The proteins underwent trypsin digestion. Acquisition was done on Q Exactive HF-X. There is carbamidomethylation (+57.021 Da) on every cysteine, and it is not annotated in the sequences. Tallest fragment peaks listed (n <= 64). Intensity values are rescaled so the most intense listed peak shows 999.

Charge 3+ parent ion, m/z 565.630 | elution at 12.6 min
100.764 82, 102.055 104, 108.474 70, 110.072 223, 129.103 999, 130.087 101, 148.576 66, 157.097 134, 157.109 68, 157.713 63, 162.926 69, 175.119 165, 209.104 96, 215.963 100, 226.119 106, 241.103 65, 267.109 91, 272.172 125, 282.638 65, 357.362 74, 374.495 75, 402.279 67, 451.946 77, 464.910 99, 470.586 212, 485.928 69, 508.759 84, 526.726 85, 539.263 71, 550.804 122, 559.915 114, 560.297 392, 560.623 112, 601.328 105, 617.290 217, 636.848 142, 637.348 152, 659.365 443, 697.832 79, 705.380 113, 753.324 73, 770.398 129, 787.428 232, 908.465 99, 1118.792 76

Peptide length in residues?
Length: 15 residues.

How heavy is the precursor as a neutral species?
Multiplying (m/z − 1.00728) by 3 gives a neutral mass of 1693.868 Da.

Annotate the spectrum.
175.119: y1 +R
272.172: y2 +P
560.297: y4 +CK
659.365: y5 +V
787.428: y6 +Q
550.804: y9(2+) +ANK
601.328: y10(2+) +T
636.848: y11(2+) +A
705.380: y12(2+) +H
470.586: y12(3+)
157.097: b2 +GV
908.465: b9
157.109: y1-H2O
770.398: y6-NH3
129.103: a2
209.104: HA internal
267.109: EH internal
102.055: immonium E
110.072: immonium H
637.348: y11(2+) 13C

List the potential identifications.
GVEHATANKQVCKPR [99%]